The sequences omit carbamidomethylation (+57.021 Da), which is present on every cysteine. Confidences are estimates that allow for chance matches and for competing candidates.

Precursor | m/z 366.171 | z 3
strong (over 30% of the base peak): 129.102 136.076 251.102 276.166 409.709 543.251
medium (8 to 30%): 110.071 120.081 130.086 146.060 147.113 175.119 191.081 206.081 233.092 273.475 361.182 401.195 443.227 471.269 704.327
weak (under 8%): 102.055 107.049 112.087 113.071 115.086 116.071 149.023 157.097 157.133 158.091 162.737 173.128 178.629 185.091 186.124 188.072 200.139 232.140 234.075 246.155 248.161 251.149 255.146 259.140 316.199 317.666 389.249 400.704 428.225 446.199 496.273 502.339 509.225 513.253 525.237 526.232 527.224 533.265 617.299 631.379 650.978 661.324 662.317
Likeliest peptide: DYPSSRDTR
Match probability: 0.98
Other candidates: -
Modified residues: none
Elemental formula: C44H69N15O18
Calculated mass: 1095.4945 Da
Intensity explained: 62%
Bond coverage: 5 of 8
Order not fixed by the main ion series: D1-Y2, S5-D7
Labelled peaks: 175.12 is y1, 276.17 is y2, 317.67 is y5++, 361.18 is y6++, 409.71 is y7++, 273.48 is y7+++, 158.09 is y1-NH3, 259.14 is y2-NH3, 617.30 is y5-NH3, 704.33 is y6-NH3, 400.70 is y7-H2O++, 401.20 is y7-NH3++, 251.10 is a2, 157.10 is int PS-CO, 185.09 is int PS, 428.23 is int PSSR, 446.20 is int SSRD, 543.25 is int PSSRD, 112.09 is imm R-NH3, 136.08 is imm Y

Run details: Species: Homo sapiens. The digest was prepared with trypsin. The instrument was Orbitrap Exploris 240, and the fragmentation method was HCD.